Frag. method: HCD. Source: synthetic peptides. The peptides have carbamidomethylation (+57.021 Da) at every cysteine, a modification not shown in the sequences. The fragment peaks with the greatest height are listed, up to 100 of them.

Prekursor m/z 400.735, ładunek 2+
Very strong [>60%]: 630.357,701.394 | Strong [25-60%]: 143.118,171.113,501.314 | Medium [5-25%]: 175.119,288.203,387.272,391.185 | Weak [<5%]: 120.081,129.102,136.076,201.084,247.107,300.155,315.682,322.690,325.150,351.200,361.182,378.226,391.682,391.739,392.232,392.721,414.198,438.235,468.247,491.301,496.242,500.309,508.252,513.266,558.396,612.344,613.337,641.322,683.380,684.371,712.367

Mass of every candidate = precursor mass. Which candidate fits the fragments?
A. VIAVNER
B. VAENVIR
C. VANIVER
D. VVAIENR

VAENVIR (B). b and y ions matched to peaks: 3 for A, 12 for B, 6 for C and 3 for D.

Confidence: 99%
Fragment assignments: {"143.118": "a2+", "171.113": "b2+", "175.119": "y1+", "288.203": "y2+", "300.155": "b3+", "315.682": "y5++", "351.200": "y6++", "387.272": "y3+", "414.198": "b4+", "496.242": "b5-NH3+", "501.314": "y4+", "513.266": "b5+", "612.344": "y5-H2O+", "630.357": "y5+", "683.380": "y6-H2O+", "684.371": "y6-NH3+", "701.394": "y6+"}